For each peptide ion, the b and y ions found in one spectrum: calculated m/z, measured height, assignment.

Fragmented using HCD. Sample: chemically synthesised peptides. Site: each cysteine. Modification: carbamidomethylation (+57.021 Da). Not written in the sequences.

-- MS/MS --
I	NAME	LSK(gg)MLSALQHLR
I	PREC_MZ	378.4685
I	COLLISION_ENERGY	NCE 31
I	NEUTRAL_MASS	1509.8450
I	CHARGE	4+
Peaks
175.12   25 = y1 | 201.12   19 = b2 | 213.13   11 = y3++ | 222.13   5 = b3++ | 277.16   6 = y4++ | 288.20   31 = y2 |
333.71   36 = y5++ | 369.22   24 = y6++ | 412.74   70 = y7++ | 425.26   100 = y3 | 443.26   12 = b3 | 469.28   28 = y8++ |
534.80   20 = y9++ | 553.32   100 = y4 | 574.30   15 = b4 | 666.40   50 = y5 | 737.44   22 = y6 | 824.47   51 = y7 |
937.56   13 = y8

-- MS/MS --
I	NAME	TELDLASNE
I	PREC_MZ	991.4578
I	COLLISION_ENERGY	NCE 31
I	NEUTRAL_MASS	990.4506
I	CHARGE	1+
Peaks
231.10   86 = b2 | 262.10   12 = y2 | 344.18   24 = b3 | 349.14   14 = y3 | 459.21   100 = b4 | 572.29   19 = b5 |
643.33   22 = b6

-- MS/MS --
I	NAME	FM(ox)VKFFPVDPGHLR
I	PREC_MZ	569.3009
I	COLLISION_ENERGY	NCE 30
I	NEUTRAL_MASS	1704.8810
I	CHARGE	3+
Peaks
175.12   6 = y1 | 213.13   4 = y3++ | 241.65   2 = y4++ | 288.20   3 = y2 | 290.17   65 = y5++ | 295.11   9 = b2 |
347.69   6 = y6++ | 394.18   4 = b3 | 397.22   8 = y7++ | 408.71   3 = b6++ | 425.26   5 = y3 | 445.75   10 = y8++ |
457.24   10 = b7++ | 482.28   16 = y4 | 519.28   3 = y9++ | 564.28   4 = b9++ | 579.34   100 = y5 | 656.86   1 = y11++ |
669.34   7 = b5 | 694.36   22 = y6 | 706.40   3 = y12++ | 766.39   7 = b13++ | 779.91   1 = y13++ | 793.43   4 = y7 |
816.41   17 = b6 | 890.48   7 = y8 | 1012.53   1 = b8 | 1037.55   1 = y9 | 1127.56   6 = b9

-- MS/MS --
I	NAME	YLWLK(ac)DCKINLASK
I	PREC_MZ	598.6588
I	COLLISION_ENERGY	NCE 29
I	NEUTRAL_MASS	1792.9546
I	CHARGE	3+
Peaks
147.11   4 = y1 | 234.14   11 = y2 | 277.15   18 = b2 | 305.18   7 = y3 | 418.27   2 = y4 | 463.23   4 = b3 |
467.26   8 = y8++ | 524.78   3 = y9++ | 532.31   6 = y5 | 576.32   1 = b4 | 609.83   31 = y10++ | 645.39   4 = y6 |
666.37   39 = y11++ | 759.41   100 = y12++ | 773.49   2 = y7 | 815.95   16 = y13++ | 933.52   5 = y8 | 1048.55   10 = y9 |
1218.65   7 = y10 | 1331.74   1 = y11

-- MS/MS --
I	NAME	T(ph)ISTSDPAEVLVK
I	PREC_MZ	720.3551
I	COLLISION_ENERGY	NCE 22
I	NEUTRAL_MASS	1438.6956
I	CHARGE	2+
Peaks
147.11   10 = y1 | 246.18   6 = y2 | 295.11   46 = b2 | 359.27   10 = y3 | 382.14   11 = b3 | 458.33   7 = y4 |
573.31   7 = y11++ | 587.38   4 = y5 | 685.24   3 = b6 | 755.47   44 = y7 | 870.49   27 = y8 | 957.53   34 = y9 |
1058.57   35 = y10 | 1145.60   100 = y11